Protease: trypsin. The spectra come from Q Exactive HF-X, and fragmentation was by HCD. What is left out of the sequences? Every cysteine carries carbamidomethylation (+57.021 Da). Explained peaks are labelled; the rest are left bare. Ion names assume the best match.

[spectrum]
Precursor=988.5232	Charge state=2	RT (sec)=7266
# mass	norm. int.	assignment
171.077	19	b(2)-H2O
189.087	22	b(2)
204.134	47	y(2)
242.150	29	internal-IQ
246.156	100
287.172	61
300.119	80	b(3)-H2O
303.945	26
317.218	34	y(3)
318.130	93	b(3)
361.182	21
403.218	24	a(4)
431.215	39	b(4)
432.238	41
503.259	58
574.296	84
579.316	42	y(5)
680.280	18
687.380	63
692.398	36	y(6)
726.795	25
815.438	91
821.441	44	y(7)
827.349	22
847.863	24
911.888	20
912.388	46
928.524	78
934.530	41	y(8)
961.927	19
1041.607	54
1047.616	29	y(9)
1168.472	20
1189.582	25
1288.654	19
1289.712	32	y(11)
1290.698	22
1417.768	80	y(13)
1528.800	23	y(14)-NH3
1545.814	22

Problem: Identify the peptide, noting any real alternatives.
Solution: TSEIQGANQLLELFDLGK
Estimated confidence: 0.99
Lower-ranked matches: -

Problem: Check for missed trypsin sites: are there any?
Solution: There are none.

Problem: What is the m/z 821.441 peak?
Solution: Peak m/z 821.441 -> y(7): the last 7 residues (ELFDLGK), charge 1+.

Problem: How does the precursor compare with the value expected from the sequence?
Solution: The calculated value is m/z 988.5204, and the resulting error is +2.8 ppm.

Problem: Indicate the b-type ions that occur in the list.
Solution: b2, b3 and b4.